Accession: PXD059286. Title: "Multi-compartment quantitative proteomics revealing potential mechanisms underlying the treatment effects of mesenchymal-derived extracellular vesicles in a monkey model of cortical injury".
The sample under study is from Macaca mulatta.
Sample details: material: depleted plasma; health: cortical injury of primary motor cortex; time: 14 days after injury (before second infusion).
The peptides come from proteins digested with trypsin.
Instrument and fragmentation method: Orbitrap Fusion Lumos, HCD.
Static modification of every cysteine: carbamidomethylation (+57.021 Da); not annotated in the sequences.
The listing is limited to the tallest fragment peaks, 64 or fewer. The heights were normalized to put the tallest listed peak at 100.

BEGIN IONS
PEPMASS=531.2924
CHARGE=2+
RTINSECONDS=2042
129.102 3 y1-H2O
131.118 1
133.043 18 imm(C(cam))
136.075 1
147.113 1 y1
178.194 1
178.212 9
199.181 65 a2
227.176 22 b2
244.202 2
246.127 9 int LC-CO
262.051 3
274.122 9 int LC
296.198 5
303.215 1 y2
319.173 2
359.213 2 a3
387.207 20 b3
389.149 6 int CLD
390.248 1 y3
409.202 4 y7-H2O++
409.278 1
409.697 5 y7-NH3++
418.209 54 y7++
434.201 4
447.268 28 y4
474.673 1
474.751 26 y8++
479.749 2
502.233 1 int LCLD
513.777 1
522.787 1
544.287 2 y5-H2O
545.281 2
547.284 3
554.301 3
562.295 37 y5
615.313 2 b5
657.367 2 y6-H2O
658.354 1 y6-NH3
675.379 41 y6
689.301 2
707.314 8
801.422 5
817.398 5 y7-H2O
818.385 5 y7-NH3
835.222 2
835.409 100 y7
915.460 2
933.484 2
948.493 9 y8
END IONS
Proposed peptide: LLCLDGSRK [99%]
Precursor error: +0.3 ppm
Explained intensity: 89%
Bond coverage: 8 of 8
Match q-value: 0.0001
Measured neutral mass: 1060.570 Da